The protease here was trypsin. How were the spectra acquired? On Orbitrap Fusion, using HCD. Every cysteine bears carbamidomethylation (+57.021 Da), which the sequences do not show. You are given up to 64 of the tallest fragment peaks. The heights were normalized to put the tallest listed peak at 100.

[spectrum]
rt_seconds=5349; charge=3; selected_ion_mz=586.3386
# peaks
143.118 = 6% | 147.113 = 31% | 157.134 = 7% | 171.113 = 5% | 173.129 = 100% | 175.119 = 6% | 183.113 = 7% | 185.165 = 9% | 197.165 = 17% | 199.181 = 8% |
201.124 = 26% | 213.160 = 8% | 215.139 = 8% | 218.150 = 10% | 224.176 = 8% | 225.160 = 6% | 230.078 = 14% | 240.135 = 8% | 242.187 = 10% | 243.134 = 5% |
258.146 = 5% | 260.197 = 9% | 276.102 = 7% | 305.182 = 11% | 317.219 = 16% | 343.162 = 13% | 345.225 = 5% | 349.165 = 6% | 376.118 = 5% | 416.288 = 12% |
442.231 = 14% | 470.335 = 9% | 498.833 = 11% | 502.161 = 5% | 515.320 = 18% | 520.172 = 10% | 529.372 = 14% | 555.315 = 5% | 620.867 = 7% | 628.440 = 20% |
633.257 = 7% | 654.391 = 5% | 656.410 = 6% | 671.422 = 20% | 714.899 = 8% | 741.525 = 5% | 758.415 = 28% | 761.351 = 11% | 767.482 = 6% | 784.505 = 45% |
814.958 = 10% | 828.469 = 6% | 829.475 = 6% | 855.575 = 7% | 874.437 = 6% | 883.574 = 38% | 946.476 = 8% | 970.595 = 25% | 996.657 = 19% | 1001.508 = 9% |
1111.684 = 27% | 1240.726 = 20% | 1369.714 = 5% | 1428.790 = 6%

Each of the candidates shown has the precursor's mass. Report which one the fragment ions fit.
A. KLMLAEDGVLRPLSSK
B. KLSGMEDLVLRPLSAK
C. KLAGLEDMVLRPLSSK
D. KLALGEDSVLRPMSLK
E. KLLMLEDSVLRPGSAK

The answer is B, KLSGMEDLVLRPLSAK.

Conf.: very strong, 99%
Peak assignments:
147.113 → y1
185.165 → int(LV-CO)
201.124 → y2-NH3
213.160 → int(LV)
218.150 → y2
224.176 → b2-H2O
225.160 → b2-NH3
240.135 → int(LSG-H2O)
242.187 → b2
258.146 → int(LSG)
276.102 → int(SGM)
305.182 → y3
376.118 → int(MED)
498.833 → y9^2
515.320 → y5
620.867 → y11^2
654.391 → y6-NH3
671.422 → y6
714.899 → y13^2
758.415 → y14^2
761.351 → b7
767.482 → y7-NH3
784.505 → y7
814.958 → y15^2
874.437 → b8
883.574 → y8
996.657 → y9
1111.684 → y10
1240.726 → y11
1428.790 → y13
Probable co-eluting peptide: TVDNIVLVGIK, charge 2, m/z 585.86; its peaks: y2 260.197, y3 317.219, y4 416.288, y5 529.372, y6 628.440, y7 741.525, y9 970.595